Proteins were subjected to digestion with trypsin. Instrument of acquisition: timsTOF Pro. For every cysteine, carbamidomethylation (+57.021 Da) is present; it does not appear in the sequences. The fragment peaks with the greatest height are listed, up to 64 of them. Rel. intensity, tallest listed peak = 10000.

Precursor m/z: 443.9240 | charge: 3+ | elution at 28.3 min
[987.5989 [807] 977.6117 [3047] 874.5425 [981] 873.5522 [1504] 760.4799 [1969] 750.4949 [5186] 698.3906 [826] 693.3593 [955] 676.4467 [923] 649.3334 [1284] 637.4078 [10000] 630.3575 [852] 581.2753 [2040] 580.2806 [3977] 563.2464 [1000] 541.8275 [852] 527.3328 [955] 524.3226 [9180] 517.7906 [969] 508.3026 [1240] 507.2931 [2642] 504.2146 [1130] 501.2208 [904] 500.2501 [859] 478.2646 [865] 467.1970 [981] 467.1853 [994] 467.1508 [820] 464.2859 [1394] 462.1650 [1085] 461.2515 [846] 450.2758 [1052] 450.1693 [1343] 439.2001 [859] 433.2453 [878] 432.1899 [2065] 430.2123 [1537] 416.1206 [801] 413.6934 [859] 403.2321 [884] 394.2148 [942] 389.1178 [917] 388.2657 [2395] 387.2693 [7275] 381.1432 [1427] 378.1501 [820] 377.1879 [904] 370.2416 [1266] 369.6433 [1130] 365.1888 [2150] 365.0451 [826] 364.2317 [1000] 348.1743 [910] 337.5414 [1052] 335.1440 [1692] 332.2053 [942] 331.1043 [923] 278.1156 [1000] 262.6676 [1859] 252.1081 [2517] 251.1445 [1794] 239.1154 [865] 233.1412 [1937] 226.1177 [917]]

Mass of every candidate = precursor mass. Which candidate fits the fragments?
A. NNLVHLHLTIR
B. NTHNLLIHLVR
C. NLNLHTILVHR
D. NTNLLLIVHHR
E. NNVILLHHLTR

Selected: B, NTHNLLIHLVR.

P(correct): 99%
Marked peaks:
387.2693 → y3
524.3226 → y4
262.6676 → y4^2
637.4078 → y5
750.4949 → y6
977.6117 → y8
467.1970 → b4
580.2806 → b5
693.3593 → b6
370.2416 → y3-NH3
335.1440 → b3-H2O
450.1693 → b4-NH3
439.2001 → a4
252.1081 → int. HN
364.2317 → int. LIH
365.1888 → int. HNL